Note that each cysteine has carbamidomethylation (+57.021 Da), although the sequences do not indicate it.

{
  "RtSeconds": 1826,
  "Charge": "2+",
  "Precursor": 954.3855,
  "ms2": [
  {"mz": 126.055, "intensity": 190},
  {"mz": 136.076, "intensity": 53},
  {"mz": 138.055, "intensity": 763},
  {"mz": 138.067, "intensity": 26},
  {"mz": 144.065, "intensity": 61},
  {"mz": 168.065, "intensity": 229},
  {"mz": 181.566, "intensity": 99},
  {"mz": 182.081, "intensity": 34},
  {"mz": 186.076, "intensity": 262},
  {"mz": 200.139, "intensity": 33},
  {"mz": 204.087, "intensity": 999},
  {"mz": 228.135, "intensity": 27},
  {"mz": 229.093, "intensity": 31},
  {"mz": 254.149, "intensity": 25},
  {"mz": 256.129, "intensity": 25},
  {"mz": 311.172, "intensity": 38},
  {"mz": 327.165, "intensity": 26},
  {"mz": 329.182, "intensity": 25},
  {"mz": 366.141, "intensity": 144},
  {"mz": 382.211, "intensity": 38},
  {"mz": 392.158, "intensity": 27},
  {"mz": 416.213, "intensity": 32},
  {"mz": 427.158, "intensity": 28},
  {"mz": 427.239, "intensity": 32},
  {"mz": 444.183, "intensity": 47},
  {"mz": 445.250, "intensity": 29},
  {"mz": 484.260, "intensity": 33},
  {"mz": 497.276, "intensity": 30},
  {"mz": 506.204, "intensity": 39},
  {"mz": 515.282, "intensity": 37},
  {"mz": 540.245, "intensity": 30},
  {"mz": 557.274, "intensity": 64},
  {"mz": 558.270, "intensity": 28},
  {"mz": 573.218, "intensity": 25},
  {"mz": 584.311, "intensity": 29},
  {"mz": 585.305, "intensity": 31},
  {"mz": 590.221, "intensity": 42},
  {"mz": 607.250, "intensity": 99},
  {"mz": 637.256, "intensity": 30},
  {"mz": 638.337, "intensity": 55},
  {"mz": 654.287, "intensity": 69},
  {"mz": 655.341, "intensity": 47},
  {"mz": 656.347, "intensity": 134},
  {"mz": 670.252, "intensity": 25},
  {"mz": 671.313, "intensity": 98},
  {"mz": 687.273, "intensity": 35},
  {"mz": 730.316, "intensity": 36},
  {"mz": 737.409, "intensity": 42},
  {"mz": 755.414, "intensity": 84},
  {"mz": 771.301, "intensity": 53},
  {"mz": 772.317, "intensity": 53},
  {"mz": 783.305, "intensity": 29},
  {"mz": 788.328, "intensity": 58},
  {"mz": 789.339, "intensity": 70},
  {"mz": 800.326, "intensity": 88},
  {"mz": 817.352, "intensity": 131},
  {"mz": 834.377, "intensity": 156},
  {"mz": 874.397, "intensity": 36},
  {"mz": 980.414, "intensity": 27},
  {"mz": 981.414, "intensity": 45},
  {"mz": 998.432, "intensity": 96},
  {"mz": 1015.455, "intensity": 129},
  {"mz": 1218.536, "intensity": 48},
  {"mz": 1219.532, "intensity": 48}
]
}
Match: N[Glycan:HexNAc2Hex3]ITNNNYY
Match probability: 0.90
Modifications: an N-glycan of composition HexNAc2Hex3 on N1; Calculated monoisotopic mass: 1906.7579 Da; Precursor mass error: -0.8 ppm; Bonds covered: 5 of 7
Annotation: 182.081: y1 | 687.273: y5 | 788.328: y6 | 228.135: b2 | 329.182: b3 | 557.274: b5 | 671.313: b6 | 834.377: b7 | 670.252: y5-NH3 | 771.301: y6-NH3 | 311.172: b3-H2O | 540.245: b5-NH3 | 654.287: b6-NH3 | 817.352: b7-NH3 | 200.139: a2 | 138.055: HexNAc fragment oxonium | 144.065: HexNAc fragment oxonium | 168.065: HexNAc-2H2O oxonium | 186.076: HexNAc-H2O oxonium | 204.087: HexNAc oxonium | 366.141: HexHexNAc oxonium | 1015.455: Y0 | 1218.536: Y1 | 229.093: int(NN) | 392.158: int(NNY) | 444.183: int(TNNN) | 506.204: int(NNNY) | 136.076: immonium Y | 1219.532: Y1 13C

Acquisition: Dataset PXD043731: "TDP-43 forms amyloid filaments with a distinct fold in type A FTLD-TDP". Organism(s): Homo sapiens. Protease for the digest: chymotrypsin. Mass spectrometer: Orbitrap Eclipse. Fragmentation method: HCD.